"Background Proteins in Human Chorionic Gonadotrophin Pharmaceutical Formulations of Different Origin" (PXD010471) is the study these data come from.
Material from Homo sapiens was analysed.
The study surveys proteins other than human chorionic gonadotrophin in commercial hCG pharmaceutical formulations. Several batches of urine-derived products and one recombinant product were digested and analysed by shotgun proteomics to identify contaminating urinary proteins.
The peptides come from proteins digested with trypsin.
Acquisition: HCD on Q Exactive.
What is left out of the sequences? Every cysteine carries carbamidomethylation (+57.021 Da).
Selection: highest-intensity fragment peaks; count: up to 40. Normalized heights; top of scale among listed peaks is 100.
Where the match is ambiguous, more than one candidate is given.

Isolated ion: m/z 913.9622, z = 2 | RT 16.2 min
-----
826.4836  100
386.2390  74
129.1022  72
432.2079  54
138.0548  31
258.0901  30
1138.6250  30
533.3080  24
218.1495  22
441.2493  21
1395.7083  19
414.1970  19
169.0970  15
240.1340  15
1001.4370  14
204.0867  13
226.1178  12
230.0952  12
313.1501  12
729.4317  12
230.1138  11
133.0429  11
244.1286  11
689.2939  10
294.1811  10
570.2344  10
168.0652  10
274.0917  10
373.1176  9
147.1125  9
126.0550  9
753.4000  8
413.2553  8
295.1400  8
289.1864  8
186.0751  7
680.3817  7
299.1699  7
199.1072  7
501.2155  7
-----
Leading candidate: STKDPCPSQPPVFPAAK - near certain
Mods: only the fixed ones; Explained intensity: 84%; Bonds covered: 9 of 16; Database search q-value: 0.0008; Source protein: Interleukin-18-binding protein (IL18BP, O95998); Position in protein: 46-62; Taxon: Homo sapiens; Observed mass: 1825.910 Da
Identified fragments:
mz,ion
147.1125,y1
218.1495,y2
289.1864,y3
386.2390,y4
533.3080,y5
729.4317,y7
826.4836,y8
1138.6250,y11
1395.7083,y13
432.2079,b4
689.2939,b6
1001.4370,b9
501.2155,b9++
129.1022,y1-H2O
299.1699,b3-H2O
414.1970,b4-H2O
169.0970,internal-PA
226.1178,internal-QP
230.0952,internal-PC-CO
240.1340,internal-PAA
244.1286,internal-KD
258.0901,internal-PC
294.1811,internal-PPV
295.1400,internal-PSQ-H2O
313.1501,internal-PSQ
373.1176,internal-DPC
441.2493,internal-PPVF
570.2344,internal-PCPSQ
133.0429,imm. C(cam)